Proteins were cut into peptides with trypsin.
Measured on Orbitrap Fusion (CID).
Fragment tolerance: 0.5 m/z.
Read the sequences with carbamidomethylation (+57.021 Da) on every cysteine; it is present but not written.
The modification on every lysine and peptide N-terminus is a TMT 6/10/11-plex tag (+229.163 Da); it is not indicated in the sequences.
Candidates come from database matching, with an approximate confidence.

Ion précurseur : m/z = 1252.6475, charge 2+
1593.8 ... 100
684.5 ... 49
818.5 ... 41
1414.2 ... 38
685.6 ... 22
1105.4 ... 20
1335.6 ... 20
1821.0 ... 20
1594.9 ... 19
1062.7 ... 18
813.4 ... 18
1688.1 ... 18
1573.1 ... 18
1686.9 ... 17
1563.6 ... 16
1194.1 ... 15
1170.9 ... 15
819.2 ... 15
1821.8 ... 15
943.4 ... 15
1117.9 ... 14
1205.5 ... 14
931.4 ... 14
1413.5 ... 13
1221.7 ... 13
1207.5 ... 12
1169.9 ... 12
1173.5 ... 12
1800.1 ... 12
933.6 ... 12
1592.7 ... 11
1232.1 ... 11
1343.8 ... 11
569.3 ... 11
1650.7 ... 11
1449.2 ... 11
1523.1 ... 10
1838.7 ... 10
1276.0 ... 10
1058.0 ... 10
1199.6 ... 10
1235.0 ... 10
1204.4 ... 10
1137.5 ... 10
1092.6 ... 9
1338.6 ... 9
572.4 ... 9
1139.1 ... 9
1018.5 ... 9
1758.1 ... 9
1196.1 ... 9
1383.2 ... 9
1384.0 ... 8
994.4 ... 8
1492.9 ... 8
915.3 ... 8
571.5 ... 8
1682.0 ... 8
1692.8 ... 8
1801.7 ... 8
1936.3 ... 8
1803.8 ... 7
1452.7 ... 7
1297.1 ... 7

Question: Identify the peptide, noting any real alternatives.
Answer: ILIDEENLSWEDAWAITTR - 0.99

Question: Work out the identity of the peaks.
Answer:
y7: 818.5
y8: 933.6
y9: 1062.7
y11: 1335.6
y15: 1821.0
b3: 569.3
b4: 684.5
b5: 813.4
b8: 1169.9
b12: 1686.9
b13: 1758.1
y15-NH3: 1803.8
b4 13C: 685.6
b12 13C: 1688.1
y15 13C: 1821.8

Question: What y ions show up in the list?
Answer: y7, y8, y9, y11 and y15.